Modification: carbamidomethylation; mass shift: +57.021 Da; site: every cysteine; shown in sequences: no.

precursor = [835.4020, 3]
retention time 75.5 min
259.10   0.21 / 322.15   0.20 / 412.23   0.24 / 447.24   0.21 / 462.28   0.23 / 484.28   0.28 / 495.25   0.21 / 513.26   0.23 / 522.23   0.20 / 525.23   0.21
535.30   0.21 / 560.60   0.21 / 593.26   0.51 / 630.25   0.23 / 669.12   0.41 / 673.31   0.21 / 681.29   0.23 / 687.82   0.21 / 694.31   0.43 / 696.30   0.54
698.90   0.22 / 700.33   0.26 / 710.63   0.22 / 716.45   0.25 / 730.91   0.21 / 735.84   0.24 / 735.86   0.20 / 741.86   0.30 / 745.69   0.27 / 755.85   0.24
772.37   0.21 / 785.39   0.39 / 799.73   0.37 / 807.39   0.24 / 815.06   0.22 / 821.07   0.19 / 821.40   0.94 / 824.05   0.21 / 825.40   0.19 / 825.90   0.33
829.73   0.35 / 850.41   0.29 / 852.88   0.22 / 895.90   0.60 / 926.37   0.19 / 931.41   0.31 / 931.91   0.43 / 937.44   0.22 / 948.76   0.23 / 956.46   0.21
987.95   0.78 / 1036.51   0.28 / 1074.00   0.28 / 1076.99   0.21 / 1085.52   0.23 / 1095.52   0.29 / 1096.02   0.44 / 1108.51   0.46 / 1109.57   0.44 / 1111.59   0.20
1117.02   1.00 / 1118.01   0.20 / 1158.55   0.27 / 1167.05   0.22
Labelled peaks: y2 at 322.15, y4 at 522.23, y5 at 593.26, y6 at 694.31, y7 at 807.39, y16^2 at 895.90, y17^2 at 931.41, y18^2 at 987.95, y20^2 at 1117.02, y20-NH3^2 at 1108.51, b5-NH3 at 513.26, y17^2 13C at 931.91
What it could be:
1. TAVSK[+43.0058]IASEMAHEAVELTAAEM[+15.9949]R	40%
Precursor neutral mass: 2503.184 Da

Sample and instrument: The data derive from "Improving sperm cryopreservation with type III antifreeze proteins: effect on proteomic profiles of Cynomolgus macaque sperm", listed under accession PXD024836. Proteins were proteolysed with trypsin. The experiment used timsTOF Pro as its mass spectrometer.